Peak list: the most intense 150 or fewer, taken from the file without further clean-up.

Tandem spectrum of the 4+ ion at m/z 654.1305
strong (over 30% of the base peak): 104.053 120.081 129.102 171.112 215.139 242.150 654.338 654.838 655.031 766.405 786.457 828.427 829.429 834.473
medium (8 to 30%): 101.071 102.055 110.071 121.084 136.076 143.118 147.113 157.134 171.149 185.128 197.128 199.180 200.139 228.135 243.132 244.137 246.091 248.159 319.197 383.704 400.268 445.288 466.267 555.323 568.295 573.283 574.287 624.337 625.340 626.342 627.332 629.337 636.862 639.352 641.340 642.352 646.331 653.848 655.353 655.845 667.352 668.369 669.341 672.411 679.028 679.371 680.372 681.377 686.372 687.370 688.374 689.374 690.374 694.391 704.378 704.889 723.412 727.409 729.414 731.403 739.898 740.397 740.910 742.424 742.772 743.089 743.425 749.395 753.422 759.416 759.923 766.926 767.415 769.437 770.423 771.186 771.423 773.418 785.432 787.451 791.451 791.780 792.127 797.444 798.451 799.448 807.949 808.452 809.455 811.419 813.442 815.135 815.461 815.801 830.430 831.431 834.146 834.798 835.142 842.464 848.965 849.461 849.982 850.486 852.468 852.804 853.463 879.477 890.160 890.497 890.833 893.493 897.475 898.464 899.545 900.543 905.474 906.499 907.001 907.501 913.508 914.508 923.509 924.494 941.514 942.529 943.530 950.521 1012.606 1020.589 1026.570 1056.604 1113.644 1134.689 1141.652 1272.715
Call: IGAFGGAGVGKTVLIMELINNIAKAR
Probability: 90%
Modifications: none
Precursor mass error: +3.5 ppm
Bonds covered: 14 of 25
Order not shown by the fragments: G6-A7, G8-K11, T12-I15, N21-I22, A23-R26
Identified fragments:
Imm-E	102.055
Imm-M	104.053
Imm-F	120.081
Imm-F isotope	121.084
a2	143.118
b2	171.112
internal-AGV	228.135
b3	242.150
y4	445.288
y11++	636.862
y6	672.411
y21+++	723.412
y22+++	742.424
y7-NH3	769.437
y7	786.457
y23+++	791.451
y23+++ isotope	791.780
y24+++	815.135
y25+++	834.146
y25+++ isotope	834.473
b18-H2O++	848.965
b18-NH3++	849.461
y15++	849.982
y15++ isotope	850.486
b11-H2O	897.475
b11-NH3	898.464
y8	899.545
y8 isotope	900.543
b19++	914.508
y9	1012.606
y19++	1020.589
y10	1141.652
y11	1272.715

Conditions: Material from Akkermansia muciniphila ATCC BAA-835 was analysed. Conditions of this sample: strain: MucT (ATCC BAA-835); material: cells; medium: basal medium; treatment: vehicle control; time: 21 h. Proteolysis was carried out with trypsin. These are HCD spectra acquired on Orbitrap Exploris 480.